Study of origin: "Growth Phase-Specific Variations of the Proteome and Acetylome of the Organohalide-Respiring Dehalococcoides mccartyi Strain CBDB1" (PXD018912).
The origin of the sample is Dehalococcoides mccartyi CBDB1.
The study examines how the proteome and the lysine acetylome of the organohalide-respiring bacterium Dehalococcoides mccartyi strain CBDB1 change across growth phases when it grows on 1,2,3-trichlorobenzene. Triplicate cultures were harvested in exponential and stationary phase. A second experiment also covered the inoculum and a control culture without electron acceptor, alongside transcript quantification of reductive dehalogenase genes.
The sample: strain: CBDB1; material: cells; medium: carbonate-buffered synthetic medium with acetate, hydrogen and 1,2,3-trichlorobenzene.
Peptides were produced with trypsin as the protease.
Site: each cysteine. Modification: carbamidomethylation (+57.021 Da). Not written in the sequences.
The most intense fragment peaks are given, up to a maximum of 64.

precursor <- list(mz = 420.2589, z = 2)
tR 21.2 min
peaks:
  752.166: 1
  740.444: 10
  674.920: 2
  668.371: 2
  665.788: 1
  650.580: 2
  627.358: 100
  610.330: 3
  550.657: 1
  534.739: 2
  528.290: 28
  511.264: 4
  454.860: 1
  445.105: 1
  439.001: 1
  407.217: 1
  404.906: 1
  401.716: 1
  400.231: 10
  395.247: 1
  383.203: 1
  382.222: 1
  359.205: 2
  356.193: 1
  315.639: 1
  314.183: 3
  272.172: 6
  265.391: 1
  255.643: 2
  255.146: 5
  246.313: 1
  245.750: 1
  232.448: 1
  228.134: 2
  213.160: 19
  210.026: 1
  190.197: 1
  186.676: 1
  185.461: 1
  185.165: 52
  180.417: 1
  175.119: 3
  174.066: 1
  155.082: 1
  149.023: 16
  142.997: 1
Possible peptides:
- VIVQQPR	99%
Mods: none
Formula: C37H66N12O10
Theoretical neutral mass: 838.5025 Da
Mass error: +0.9 ppm
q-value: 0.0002
Measured neutral mass: 838.503 Da
Residues the ladder does not order: none
Marked peaks: 175.119 = y1, 185.165 = a2, 213.160 = b2, 228.134 = int(VQ), 255.146 = y2-17, 272.172 = y2, 314.183 = y5^2, 356.193 = int(VQQ), 382.222 = y3-18, 383.203 = y3-17, 400.231 = y3, 511.264 = y4-17, 528.290 = y4, 610.330 = y5-17, 627.358 = y5, 740.444 = y6